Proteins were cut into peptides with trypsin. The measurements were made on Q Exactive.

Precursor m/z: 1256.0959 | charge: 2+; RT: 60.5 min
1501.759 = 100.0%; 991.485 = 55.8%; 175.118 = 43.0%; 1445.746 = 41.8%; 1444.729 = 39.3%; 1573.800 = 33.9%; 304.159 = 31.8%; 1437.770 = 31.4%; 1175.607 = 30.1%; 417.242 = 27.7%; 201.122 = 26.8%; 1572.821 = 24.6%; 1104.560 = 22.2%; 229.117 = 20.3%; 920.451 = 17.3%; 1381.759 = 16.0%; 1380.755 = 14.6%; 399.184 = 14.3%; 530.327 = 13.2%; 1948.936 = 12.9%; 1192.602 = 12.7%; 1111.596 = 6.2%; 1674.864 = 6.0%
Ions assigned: 175.118 -> y1 +R, 304.159 -> y2 +E, 417.242 -> y3 +I, 530.327 -> y4 +I, 920.451 -> y7 +NM[Oxidation]E, 991.485 -> y8 +A, 1104.560 -> y9 +L, 1175.607 -> y10 +A, 1444.729 -> y13 +PTA, 1501.759 -> y14 +G, 1572.821 -> y15 +A, 229.117 -> b2 +DI, 1437.770 -> y14-64, 399.184 -> b4-18, 201.122 -> a2
Best candidate: DISTFGGC[Carbamidomethyl]TAGPTAALANM[Oxidation]EIIER (confidence 99%)
Modifications: carbamidomethylation on C8 and oxidation on M19
Share of listed intensity explained: 78%
Bonds covered: 12 of 23
Measured neutral mass: 2510.177 Da
Residues whose order the peaks leave open: D1-I2, S3-T9, P12-A14, N18-E20